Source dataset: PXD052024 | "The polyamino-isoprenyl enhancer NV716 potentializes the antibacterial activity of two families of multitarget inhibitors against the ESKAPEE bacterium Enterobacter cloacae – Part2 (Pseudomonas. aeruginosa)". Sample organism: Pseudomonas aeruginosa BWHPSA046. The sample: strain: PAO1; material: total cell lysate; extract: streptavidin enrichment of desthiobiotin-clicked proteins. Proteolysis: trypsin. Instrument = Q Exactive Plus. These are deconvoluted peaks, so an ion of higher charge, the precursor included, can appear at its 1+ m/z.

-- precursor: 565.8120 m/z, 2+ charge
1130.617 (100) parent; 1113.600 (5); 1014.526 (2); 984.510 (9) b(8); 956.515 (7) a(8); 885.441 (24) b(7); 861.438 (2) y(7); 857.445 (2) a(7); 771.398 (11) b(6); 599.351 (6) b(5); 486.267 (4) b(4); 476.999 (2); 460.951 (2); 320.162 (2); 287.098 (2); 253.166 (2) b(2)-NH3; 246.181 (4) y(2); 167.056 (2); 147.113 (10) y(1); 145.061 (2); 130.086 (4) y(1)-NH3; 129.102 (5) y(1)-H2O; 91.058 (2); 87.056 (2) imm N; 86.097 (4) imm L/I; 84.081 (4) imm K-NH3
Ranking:
#1 LRSEID(cam)NVK: probable, 90%
Modifications: carbamidomethylation on D6
Elemental formula: C47H83N15O17
Monoisotopic mass: 1129.6091 Da
Mass error: +0.3 ppm
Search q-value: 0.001
Species: Homo sapiens